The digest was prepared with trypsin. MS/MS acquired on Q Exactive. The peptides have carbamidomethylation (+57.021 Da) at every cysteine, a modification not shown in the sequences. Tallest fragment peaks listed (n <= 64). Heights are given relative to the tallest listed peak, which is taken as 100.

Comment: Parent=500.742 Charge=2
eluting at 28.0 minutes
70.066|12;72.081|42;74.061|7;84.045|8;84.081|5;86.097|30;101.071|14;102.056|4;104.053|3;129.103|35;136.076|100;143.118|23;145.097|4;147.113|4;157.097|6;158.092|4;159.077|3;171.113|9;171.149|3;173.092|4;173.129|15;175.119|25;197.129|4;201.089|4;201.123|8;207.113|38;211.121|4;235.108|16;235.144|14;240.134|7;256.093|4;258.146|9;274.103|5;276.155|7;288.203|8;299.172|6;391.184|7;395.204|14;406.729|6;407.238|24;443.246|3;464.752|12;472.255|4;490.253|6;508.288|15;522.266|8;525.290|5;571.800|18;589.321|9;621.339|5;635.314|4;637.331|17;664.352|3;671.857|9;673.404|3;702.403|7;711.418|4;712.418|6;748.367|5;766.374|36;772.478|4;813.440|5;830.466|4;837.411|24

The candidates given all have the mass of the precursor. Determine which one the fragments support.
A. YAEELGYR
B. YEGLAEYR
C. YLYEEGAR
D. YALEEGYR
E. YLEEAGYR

A, that is, YAEELGYR. Tally of matched b and y ions: 7 for A, 2 for B, 2 for C, 5 for D and 3 for E.

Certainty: firm
Peaks accounted for:
175.119 → y1
395.204 → y3
508.288 → y4
637.331 → y5
766.374 → y6
837.411 → y7
235.108 → b2
158.092 → y1-NH3
748.367 → y6-H2O
207.113 → a2
173.092 → internal-AE-CO
201.089 → internal-AE
84.045 → immonium E-H2O
86.097 → immonium L/I
102.056 → immonium E
136.076 → immonium Y
Likely co-fragmented peptide: AVQIVVDEK [z=2] - y1 147.113, b2 171.113, y2 276.155, b3 299.172, y3 391.184, y4 490.253, y5 589.321, y6 702.403, y7 830.466